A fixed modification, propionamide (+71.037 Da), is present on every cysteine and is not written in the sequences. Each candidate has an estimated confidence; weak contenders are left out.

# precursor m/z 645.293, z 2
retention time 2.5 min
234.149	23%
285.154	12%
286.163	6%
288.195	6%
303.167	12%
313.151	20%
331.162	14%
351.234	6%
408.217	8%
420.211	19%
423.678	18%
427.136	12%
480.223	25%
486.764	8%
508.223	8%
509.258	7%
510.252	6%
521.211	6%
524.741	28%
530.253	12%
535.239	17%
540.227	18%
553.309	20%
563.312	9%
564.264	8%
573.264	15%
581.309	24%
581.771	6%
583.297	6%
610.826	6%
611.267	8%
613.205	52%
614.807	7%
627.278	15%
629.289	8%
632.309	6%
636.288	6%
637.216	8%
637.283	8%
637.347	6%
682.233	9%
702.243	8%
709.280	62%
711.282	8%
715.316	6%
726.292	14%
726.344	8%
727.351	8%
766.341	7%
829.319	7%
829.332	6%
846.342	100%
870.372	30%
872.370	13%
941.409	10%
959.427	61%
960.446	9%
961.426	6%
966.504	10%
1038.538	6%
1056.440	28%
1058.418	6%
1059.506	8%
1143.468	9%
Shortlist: {"GSSVIHCDADSK": "99%"}
Calculated mass: 1288.5718 Da
Share of listed intensity explained: 58%
Bonds covered: 9 of 11
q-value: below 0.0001
Protein: C4b-binding protein alpha chain (C4BPA, P04003)
Position in protein: 275-286
Stretches of unproven order: G1-S2, S3-V4
Annotated peaks: 234.149 y2, 420.211 y4, 535.239 y5, 709.280 y6, 846.342 y7, 423.678 y7^2+, 959.427 y8, 480.223 y8^2+, 573.264 y10^2+, 331.162 b4, 581.309 b6, 870.372 b8, 941.409 b9, 1056.440 b10, 1143.468 b11, 829.319 y7-17, 564.264 y10-18^2+, 313.151 b4-18, 303.167 a4, 553.309 a6, 636.288 prec-18^2+, 540.227 int IHCD

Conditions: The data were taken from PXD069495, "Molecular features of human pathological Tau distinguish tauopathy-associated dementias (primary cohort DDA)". Organism of origin: Homo sapiens. Sample details: material: cerebral cortex; clinical group: Alzheimer disease; extract: sarkosyl-insoluble fraction. Peptides were generated by digestion with trypsin. The peptides were measured on timsTOF Pro.